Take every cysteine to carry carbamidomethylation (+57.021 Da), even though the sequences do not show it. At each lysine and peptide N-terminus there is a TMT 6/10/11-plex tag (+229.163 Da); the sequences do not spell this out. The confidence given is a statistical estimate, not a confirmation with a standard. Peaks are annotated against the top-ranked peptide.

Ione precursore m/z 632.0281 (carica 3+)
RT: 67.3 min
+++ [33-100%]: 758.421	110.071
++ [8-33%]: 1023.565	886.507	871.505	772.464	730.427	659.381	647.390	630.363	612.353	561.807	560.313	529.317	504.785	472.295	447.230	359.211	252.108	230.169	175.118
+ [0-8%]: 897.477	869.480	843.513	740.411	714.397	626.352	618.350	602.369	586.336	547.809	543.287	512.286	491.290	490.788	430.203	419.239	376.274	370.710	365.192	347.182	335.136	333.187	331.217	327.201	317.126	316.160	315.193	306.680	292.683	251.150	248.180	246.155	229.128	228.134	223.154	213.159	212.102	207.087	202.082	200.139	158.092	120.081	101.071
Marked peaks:
y1 +R	175.118
y2 +A	246.155
y3 +S	333.187
y4 +N	447.230
y5 +L	560.313
y6 +V	659.381
y7 +L	772.464
y8 +N	886.507
y9 +H	1023.565
y9++	512.286
b1 +E	359.211
b2 +L	472.295
b3 +G	529.317
b4 +T	630.363
b5 +Q	758.421
b6 +L	871.505
b7++ +H	504.785
b8++ +N	561.807
b9++ +L	618.350
y1-NH3	158.092
y2-NH3	229.128
y3-NH3	316.160
y4-NH3	430.203
y5-NH3	543.287
y8-NH3	869.480
b4-H2O	612.353
b5-H2O	740.411
a1	331.217
a4	602.369
a5	730.427
a6	843.513
p-NH3+++	626.352
internal NL-CO	200.139
internal NS	202.082
internal LV	213.159
internal LH-CO	223.154
internal NL	228.134
internal LH	251.150
internal HN	252.108
internal NLV	327.201
internal LHN	365.192
imm(Q)	101.071
imm(H)	110.071
whole tag	230.169
Putative peptide: ELGTQLHNLVLNSAR (confident, 99%)
Molecular formula: C79[13C]4H141N24[15N]O25
Calculated monoisotopic mass: 1893.0635 Da
Matched intensity: 85%
Bonds covered: 14 of 14
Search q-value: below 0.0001
Protein: Arf-GAP with coiled-coil, ANK repeat and PH domain-containing protein 1 (Acap1, Q8K2H4)

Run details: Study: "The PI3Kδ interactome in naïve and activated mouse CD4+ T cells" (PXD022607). Organism(s): Mus musculus. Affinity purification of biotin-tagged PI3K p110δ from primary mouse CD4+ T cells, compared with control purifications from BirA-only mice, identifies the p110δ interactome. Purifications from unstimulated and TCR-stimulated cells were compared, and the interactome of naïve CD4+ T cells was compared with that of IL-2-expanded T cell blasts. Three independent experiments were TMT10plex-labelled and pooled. Enzymatic digestion was performed using trypsin. Run on Q Exactive Plus, fragmented with HCD.